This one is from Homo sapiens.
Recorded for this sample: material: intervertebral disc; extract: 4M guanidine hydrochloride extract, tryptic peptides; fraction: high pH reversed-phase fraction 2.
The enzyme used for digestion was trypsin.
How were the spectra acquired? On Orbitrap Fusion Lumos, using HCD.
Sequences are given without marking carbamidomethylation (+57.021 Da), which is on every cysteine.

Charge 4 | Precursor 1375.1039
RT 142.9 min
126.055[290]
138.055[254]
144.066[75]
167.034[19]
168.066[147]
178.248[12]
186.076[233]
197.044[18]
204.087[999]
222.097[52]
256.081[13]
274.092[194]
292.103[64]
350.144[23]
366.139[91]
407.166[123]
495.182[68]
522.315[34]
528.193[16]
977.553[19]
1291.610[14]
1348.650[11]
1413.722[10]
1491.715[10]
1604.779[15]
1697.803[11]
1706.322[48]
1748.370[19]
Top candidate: none found